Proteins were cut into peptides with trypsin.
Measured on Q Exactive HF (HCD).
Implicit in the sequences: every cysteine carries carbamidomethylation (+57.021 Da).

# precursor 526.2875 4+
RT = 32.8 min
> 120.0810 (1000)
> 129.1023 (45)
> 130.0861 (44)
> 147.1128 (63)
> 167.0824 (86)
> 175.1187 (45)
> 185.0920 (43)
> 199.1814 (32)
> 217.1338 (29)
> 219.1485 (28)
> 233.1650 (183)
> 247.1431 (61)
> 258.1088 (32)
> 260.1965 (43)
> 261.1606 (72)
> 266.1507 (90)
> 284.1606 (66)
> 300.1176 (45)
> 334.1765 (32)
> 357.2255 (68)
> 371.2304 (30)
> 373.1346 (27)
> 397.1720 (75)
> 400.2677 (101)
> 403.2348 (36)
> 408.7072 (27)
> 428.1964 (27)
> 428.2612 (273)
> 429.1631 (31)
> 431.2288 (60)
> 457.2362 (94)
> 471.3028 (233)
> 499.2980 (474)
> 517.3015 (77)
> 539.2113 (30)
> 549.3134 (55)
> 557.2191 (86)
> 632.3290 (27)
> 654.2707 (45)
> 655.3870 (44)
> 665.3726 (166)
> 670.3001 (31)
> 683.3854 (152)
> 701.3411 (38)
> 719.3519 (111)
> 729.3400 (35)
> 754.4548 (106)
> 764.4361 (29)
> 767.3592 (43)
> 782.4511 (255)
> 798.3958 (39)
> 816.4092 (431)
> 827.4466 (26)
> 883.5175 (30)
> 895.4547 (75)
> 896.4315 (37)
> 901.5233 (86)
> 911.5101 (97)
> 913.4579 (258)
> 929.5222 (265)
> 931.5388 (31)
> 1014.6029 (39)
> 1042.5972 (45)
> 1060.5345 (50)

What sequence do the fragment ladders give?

Charge 4+ and m/z 526.2875 put the neutral mass of the precursor at 2101.121 Da.

Reading the y ions from the C-terminus, with water plus a proton (19.018) as the start:
y1 147.1128: +128.0950 = K
y2 260.1965: +113.0837 = L/I
y4 517.3015: +257.1050 = possibly A + W, or E + Q (order not shown)
y5 632.3290: +115.0275 = D
y6 719.3519: +87.0229 = S
y7 816.4092: +97.0573 = P
y8 913.4579: +97.0487 = P
y9 1060.5345: +147.0766 = F
Mass difference, last y ion to MH+: 1041.59 = a gap of unknown composition

Take a proton (1.007) as the start and read the b series from the N-terminus:
b? 357.2255: +356.2182 = a gap of unknown composition
b? 428.2612: +71.0357 = A
b? 499.2980: +71.0368 = A
b? 683.3854: +184.0874 = possibly P + S (order not shown)
b? 782.4511: +99.0657 = V
b? 929.5222: +147.0711 = F
b? 1042.5972: +113.0750 = L/I

That gives [gap 356.2182]AA[gap 184.0874]VFLFPPSD[gap 257.1050]LK; these steps do not settle the rest. L = Leu or Ile.

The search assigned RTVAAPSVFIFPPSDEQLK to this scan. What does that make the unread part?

356.2182 Da is RTV, whose residues add up to 356.217.
184.0874 Da is PS, whose residues add up to 184.085.
257.1050 Da is EQ, whose residues add up to 257.101.
Peptide mass: 2101.121 Da (calculated).

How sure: 99%
Fragment annotation: imm F 120.0810 | y1-H2O 129.1023 | y1-NH3 130.0861 | y1 147.1128 | int(PS-H2O) 167.0824 | int(PS) 185.0920 | int(VF-CO) 219.1485 | int(FI-CO) 233.1650 | int(VF) 247.1431 | int(EQ) 258.1088 | y2 260.1965 | int(FI) 261.1606 | int(PSV-H2O) 266.1507 | int(PSV) 284.1606 | int(PSD) 300.1176 | int(SVF) 334.1765 | b3 357.2255 | y3-NH3 371.2304 | int(DEQ) 373.1346 | int(PPSD) 397.1720 | a4 400.2677 | y7^2+ 408.7072 | b4 428.2612 | int(PSDE) 429.1631 | int(PSVF) 431.2288 | y8^2+ 457.2362 | a5 471.3028 | b5 499.2980 | y4 517.3015 | int(PSDEQ) 557.2191 | y5 632.3290 | int(PPSDEQ) 654.2707 | a7 655.3870 | b7-H2O 665.3726 | int(PSDEQL) 670.3001 | b7 683.3854 | y6-H2O 701.3411 | y6 719.3519 | a8 754.4548 | b8-H2O 764.4361 | b8 782.4511 | y7-H2O 798.3958 | y7 816.4092 | y8-H2O 895.4547 | y8-NH3 896.4315 | a9 901.5233 | b9-H2O 911.5101 | y8 913.4579 | b9 929.5222 | a10 1014.6029 | b10 1042.5972 | y9 1060.5345